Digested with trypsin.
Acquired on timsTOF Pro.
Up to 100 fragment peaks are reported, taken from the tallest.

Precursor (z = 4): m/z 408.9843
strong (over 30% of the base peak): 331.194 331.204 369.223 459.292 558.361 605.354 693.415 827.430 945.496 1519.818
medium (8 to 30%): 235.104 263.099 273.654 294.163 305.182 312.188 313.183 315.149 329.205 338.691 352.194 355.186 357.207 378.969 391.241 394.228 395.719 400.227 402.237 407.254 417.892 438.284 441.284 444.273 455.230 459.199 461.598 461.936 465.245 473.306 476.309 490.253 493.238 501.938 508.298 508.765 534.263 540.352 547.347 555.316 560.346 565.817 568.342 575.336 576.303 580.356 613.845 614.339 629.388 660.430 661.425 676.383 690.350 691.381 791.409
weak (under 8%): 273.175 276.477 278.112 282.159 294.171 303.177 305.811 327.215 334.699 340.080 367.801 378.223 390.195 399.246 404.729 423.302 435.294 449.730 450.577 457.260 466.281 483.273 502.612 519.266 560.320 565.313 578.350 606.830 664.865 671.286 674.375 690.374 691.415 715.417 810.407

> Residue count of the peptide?
Residues: 14.

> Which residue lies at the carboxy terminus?
The residue is arginine (R).

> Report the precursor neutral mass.
Neutral mass = 4 × (m/z − 1.00728) = 1631.908 Da.

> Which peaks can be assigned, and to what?
369.223 = y(3) +PPR, 693.415 = y(6) +APR, 404.729 = y(7)²⁺ +D, 945.496 = y(8) +H, 508.765 = y(9)²⁺ +A, 565.313 = y(10)²⁺ +L, 613.845 = y(11)²⁺ +P, 461.598 = y(12)³⁺ +R, 1519.818 = y(13) +H, 407.254 = b(3) +LHR, 352.194 = y(3)-NH3, 508.298 = y(4)-NH3, 605.354 = y(5)-NH3, 303.177 = y(5)-NH3²⁺, 676.383 = y(6)-NH3, 338.691 = y(6)-NH3²⁺, 791.409 = y(7)-NH3, 395.719 = y(7)-H2O²⁺, 438.284 = RPLA internal, 534.263 = PLAHD internal, 565.817 = y(10)²⁺ M+1

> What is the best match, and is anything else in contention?
LHRPLAHDAPRPPR (prob. 0.99)

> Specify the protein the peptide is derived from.
Anthranilate synthase component 1 (trpE, A0A0H3C9J6), residues 204 to 217.

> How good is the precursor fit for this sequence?
The error is -2.4 ppm relative to the theoretical m/z of 408.9853.